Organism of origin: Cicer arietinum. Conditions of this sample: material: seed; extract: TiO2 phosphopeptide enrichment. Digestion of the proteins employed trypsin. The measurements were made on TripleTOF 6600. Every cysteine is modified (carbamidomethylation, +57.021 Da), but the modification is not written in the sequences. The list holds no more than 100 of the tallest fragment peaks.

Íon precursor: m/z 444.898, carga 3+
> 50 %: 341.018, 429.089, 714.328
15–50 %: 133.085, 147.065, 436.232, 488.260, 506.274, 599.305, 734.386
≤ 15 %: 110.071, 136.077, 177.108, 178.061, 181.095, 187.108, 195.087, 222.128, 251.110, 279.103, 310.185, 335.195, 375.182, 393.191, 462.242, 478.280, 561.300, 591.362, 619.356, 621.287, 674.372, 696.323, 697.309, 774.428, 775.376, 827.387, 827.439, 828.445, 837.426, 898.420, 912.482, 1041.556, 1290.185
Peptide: GHPTLLDYTSTK - very high, 99%
PTMs: none; Explained intensity: 55%; Backbone bonds with an ion: 8 of 11; Source protein: NADPH-dependent aldehyde reductase 1, chloroplastic-like (LOC101506833, A0A1S2XVM2); Position in protein: 221-232; Protein's organism: Cicer arietinum; Stretches of unproven order: G1-H2, S10-K12
Labelled peaks:
y3: 335.195
y4: 436.232
y5: 599.305
y6: 714.328
y9: 1041.556
b2: 195.087
b4: 393.191
b5: 506.274
b6: 619.356
b6²⁺: 310.185
b7: 734.386
y6-H2O: 696.323
y6-NH3: 697.309
y8-NH3²⁺: 462.242
y10-NH3²⁺: 561.300
b4-H2O: 375.182
b5-H2O: 488.260
a5: 478.280
a6: 591.362
Imm-H: 110.071
Imm-Y: 136.077